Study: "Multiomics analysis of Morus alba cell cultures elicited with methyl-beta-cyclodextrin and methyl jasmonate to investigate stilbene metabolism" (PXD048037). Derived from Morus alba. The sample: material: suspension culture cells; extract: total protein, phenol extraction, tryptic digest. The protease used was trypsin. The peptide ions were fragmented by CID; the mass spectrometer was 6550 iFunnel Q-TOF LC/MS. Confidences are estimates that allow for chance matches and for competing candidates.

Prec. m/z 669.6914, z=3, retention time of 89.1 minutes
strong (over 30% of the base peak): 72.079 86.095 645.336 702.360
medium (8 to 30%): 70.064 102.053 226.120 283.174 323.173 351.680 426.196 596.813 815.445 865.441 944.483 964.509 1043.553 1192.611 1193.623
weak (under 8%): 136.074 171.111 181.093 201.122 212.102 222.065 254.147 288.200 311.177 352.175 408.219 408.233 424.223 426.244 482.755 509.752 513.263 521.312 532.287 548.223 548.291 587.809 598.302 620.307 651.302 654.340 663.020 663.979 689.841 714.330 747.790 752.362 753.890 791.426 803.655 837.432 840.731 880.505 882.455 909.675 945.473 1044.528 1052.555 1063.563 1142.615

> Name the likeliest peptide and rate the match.
GGPVDPQTLVVELGPMEIR, confident, 99%

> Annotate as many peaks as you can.
imm L/I at 86.095, y6 at 702.360, imm V at 72.079, y5 at 645.336, b5 at 426.196, imm P at 70.064, y7 at 815.445, b10 at 964.509, b9 at 865.441, y5++ at 323.173, y6++ at 351.680, y8 at 944.483, a4 at 283.174, y9 at 1043.553, internal PQ at 226.120, b12 13C at 1193.623, b12 at 1192.611, b8 at 752.362, y2 at 288.200, b7 at 651.302, b3 at 212.102, y7++ at 408.219, b11 at 1063.563, y10 at 1142.615, internal GPV at 254.147, internal LG at 171.111, y14++ at 791.426, b4 at 311.177, y4 at 548.291

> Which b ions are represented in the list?
b3, b4, b5, b7, b8, b9, b10, b11 and b12.

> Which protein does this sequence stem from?
alpha-mannosidase (L484_008682, W9R0T3, Morus notabilis), residues 859 to 877.